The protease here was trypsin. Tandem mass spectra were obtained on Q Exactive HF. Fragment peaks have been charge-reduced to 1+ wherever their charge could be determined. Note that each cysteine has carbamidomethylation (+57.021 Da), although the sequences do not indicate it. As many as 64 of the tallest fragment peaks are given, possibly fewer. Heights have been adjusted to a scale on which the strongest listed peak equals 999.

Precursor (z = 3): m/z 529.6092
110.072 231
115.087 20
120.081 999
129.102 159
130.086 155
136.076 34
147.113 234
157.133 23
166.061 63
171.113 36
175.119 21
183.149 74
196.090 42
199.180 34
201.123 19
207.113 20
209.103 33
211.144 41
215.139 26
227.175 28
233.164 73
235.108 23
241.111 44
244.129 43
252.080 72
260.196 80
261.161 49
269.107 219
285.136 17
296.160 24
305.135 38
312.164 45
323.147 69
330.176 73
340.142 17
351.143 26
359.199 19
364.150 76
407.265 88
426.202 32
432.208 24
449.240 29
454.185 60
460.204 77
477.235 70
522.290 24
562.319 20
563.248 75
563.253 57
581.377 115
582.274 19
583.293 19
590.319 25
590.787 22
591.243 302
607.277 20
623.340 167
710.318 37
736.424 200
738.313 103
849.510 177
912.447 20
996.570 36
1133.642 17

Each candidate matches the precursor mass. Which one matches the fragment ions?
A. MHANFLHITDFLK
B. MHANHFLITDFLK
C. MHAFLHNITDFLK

Selected: B, MHANHFLITDFLK. Matched b and y ions: 12 for A, 16 for B and 10 for C.

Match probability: 99%
Explained peaks: 110.072 is H immonium | 120.081 is F immonium | 129.102 is y1-H2O | 130.086 is y1-NH3 | 147.113 is y1 | 199.180 is LI-CO internal | 209.103 is HA internal | 215.139 is IT internal | 227.175 is LI internal | 233.164 is FL-CO internal | 241.111 is a2 | 260.196 is y2 | 261.161 is FL internal | 269.107 is b2 | 285.136 is HF internal | 323.147 is HAN internal | 340.142 is b3 | 364.150 is TDF internal | 407.265 is y3 | 426.202 is b7^2 | 454.185 is b4 | 460.204 is HANH internal | 477.235 is ITDF internal | 522.290 is y4 | 563.248 is a5 | 582.274 is b10-NH3^2 | 590.787 is b10^2 | 591.243 is b5 | 623.340 is y5 | 710.318 is a6 | 736.424 is y6 | 738.313 is b6 | 849.510 is y7 | 996.570 is y8 | 1133.642 is y9